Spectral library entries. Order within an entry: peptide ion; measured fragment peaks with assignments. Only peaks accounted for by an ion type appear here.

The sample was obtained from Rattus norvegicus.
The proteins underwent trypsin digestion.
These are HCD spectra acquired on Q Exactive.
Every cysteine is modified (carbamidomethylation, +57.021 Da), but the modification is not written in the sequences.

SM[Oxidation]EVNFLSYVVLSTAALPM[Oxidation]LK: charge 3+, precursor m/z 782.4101
BEGIN PEAKS
171.076=6% "b2-CH4SO"
235.075=17% "b2"
245.096=15% "internal PM[Oxidation]"
358.179=10% "internal LPM[Oxidation]"
364.117=18% "b3"
435.189=6% "a4"
440.286=37% "y4-CH4SO"
463.185=9% "b4"
504.284=100% "y4"
553.371=7% "y5-CH4SO"
577.227=6% "b5"
617.368=19% "y5"
624.409=11% "y6-CH4SO"
688.406=32% "y6"
695.444=10% "y7-CH4SO"
759.444=25% "y7"
796.494=8% "y8-CH4SO"
837.381=9% "b7"
860.491=20% "y8"
883.524=15% "y9-CH4SO"
906.400=21% "b8-H2O"
924.410=10% "b8"
947.521=36% "y9"
996.606=8% "y10-CH4SO"
1060.611=16% "y10"
1069.462=10% "b9-H2O"
1087.477=19% "b9"
1159.680=9% "y11"
1168.528=6% "b10-H2O"
1169.525=7% "b10-NH3"
1186.542=16% "b10"
1285.609=8% "b11"
END PEAKS
How sure: 99%

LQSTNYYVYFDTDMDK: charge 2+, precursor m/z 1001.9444
BEGIN PEAKS
147.113=14% "y1"
198.088=10% "internal QS-H2O"
216.097=19% "internal QS"
225.123=33% "b2-NH3"
242.150=87% "b2"
262.140=15% "y2"
263.140=8% "internal YV"
303.128=9% "internal STN"
311.172=8% "b3-H2O"
329.180=16% "b3"
379.160=8% "internal TNY"
393.180=22% "y3"
441.176=10% "internal NYY"
463.152=8% "internal DTDM"
466.193=10% "internal STNY"
508.203=15% "y4"
527.244=13% "b5-NH3"
609.256=35% "y5"
690.306=7% "b6-NH3"
707.343=9% "b6"
724.279=40% "y6"
853.351=10% "y7-H2O"
871.347=53% "y7"
1034.413=100% "y8"
1133.481=62% "y9"
1296.545=76% "y10"
1459.629=24% "y11"
1573.632=16% "y12"
1674.675=15% "y13"
1761.726=39% "y14"
END PEAKS
How sure: 99%

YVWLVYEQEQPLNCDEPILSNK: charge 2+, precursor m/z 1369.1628
BEGIN PEAKS
159.092=36% "immonium W"
235.144=10% "a2"
261.156=15% "y2"
263.139=19% "b2"
272.175=13% "internal WL-CO"
300.171=23% "internal WL"
348.187=41% "y3"
376.224=8% "internal LVY"
399.239=26% "internal VWL"
449.218=71% "b3"
461.271=35% "y4"
498.307=9% "internal VWLV"
534.308=18% "a4"
562.302=72% "b4"
600.244=7% "internal PLNCD"
633.380=11% "a5"
661.370=43% "b5"
671.408=79% "y6"
729.287=17% "internal PLNCDE"
782.441=10% "y7-H2O"
800.451=20% "y7"
824.435=15% "b6"
915.479=9% "y8"
953.476=12% "b7"
1075.508=18% "y9"
1081.535=8% "b8"
1189.552=20% "y10"
1210.578=12% "b9"
1382.665=10% "y12-NH3"
1399.688=100% "y12"
1510.724=21% "y13-NH3"
1527.750=10% "y13"
1656.789=13% "y14"
1767.827=10% "y15-NH3"
1784.858=9% "y15"
1913.901=11% "y16"
2076.938=20% "y17"
END PEAKS
How sure: 99%